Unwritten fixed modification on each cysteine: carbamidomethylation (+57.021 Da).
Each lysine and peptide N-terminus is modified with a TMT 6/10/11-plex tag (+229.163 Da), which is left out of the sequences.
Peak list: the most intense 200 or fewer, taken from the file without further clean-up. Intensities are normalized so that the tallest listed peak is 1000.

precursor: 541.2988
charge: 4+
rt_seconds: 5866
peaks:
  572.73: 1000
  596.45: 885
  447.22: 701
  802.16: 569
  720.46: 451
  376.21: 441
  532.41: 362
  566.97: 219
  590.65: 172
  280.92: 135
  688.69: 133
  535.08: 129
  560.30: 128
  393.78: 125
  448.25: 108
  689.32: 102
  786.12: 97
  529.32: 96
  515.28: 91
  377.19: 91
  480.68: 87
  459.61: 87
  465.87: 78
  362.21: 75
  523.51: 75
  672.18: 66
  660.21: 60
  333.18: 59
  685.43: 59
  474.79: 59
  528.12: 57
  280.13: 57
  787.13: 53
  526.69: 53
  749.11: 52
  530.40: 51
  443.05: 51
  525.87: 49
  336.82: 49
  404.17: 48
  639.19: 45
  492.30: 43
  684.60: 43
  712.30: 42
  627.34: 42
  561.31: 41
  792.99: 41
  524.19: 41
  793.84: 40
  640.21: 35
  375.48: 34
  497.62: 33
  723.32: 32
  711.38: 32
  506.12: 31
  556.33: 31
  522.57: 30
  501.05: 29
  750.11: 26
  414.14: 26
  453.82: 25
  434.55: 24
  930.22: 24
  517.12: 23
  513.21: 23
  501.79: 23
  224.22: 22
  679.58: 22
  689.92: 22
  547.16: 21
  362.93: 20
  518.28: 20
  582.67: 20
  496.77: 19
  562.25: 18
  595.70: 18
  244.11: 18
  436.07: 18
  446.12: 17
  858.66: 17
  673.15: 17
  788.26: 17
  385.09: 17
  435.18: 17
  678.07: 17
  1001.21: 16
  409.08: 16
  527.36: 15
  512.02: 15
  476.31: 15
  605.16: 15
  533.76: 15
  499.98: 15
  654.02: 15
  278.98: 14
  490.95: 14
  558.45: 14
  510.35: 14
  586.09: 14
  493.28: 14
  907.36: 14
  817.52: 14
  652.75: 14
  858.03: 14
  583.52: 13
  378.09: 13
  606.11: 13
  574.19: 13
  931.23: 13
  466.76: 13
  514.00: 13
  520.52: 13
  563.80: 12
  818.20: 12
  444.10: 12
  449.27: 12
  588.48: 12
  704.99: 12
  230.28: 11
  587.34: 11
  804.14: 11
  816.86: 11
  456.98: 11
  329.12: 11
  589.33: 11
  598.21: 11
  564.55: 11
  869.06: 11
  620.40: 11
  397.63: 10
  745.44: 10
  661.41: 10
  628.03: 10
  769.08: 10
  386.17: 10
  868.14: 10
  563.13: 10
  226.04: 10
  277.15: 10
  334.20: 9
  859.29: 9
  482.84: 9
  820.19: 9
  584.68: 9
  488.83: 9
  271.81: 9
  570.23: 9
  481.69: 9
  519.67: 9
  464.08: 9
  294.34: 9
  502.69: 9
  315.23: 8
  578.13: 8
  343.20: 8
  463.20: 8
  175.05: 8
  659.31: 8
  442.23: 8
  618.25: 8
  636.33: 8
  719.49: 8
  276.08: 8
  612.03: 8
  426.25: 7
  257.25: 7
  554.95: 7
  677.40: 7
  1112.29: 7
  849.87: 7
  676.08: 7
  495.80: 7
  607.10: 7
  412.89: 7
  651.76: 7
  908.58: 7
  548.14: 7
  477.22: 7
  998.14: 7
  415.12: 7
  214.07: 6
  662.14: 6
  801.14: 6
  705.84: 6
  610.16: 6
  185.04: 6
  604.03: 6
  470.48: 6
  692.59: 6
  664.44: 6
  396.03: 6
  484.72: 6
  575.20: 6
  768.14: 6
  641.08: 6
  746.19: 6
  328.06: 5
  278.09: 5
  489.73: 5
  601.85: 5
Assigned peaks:
  376.21 y1
  447.22 y2
  560.30 y3
  280.92 y3++
  723.32 y4
  688.69 y10++
  414.14 b2
  672.18 b4
  786.12 b5
  393.78 b5++
  556.33 b8++
  720.46 b11++
  802.16 b12++
  515.28 a3
  377.19 y1 isotope
  415.12 b2 isotope
  448.25 y2 isotope
  561.31 y3 isotope
  673.15 b4 isotope
  787.13 b5 isotope
Top hit: LAEENPDLQEAYIAK
Est. probability: 99%
PTMs: only the fixed ones; Theoretical neutral mass: 2161.1672 Da; Mass error: -0.5 ppm; Explained intensity: 35%; Taxon: Mus musculus; Precursor neutral mass: 2161.166 Da; Order not shown by the fragments: L1-A2, P6-L8, Q9-A11

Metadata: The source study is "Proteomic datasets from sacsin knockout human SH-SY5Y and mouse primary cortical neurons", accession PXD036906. The biological material was derived from Mus musculus. Peptides were produced with trypsin as the protease. Frag. method: CID. Expect fragment mass errors of up to 0.5 m/z.